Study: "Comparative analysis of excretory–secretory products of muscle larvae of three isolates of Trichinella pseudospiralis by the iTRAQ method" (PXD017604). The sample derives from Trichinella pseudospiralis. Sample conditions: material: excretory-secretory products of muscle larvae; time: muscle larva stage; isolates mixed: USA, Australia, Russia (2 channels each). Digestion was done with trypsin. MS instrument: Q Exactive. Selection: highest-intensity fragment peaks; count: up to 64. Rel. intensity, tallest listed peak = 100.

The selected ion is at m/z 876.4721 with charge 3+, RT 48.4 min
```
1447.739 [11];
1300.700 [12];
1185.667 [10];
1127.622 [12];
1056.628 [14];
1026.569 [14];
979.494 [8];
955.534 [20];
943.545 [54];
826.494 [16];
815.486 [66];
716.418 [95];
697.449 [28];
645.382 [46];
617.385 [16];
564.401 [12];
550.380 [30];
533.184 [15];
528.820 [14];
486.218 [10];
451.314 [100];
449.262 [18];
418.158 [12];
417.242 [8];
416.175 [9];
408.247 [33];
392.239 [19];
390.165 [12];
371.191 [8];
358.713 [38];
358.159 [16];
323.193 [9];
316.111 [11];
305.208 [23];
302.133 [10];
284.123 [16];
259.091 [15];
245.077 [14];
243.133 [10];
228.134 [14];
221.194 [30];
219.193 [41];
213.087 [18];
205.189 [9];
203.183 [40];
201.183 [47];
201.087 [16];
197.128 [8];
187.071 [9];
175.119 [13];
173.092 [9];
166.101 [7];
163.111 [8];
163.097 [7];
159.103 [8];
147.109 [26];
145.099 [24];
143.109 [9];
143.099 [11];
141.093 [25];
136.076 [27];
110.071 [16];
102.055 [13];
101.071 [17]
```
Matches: {"(+304.21)-SGPVAVQLEDAETAEEFVK(+304.21)": "confident"}
Elemental formula: C102[13C]14H187N27[15N]2O39; Theoretical neutral mass: 2626.3951 Da; Precursor mass error: -0.3 ppm; Matched intensity: 59%; Protein match: Protein disulfide-isomerase (pdi-2, A0A0V1IVF8); Position in protein: 151-169; Species: Trichinella pseudospiralis; Order taken from the database: P3-V4, A11-E12
Fragment ions: {"immonium Q": 101.071, "immonium E": 102.055, "int(TA)": 173.092, "int(DA)": 187.071, "int(PV)": 197.128, "int(AE)": 201.087, "int(VQ)": 228.134, "int(LE)": 243.133, "int(ED)": 245.077, "int(EE)": 259.091, "int(AET-H2O)": 284.123, "int(AET)": 302.133, "whole tag": 305.208, "int(EDA)": 316.111, "int(LED)": 358.159, "int(QLE)": 371.191, "b1": 392.239, "b2": 449.262, "y1": 451.314, "int(QLED)": 486.218, "y2": 550.380, "a4": 617.385, "b4": 645.382, "y3": 697.449, "b5": 716.418, "b6": 815.486, "y4": 826.494, "b7": 943.545, "y5": 955.534, "y6": 1026.569, "b8": 1056.628, "y7": 1127.622, "b9": 1185.667, "b10": 1300.700}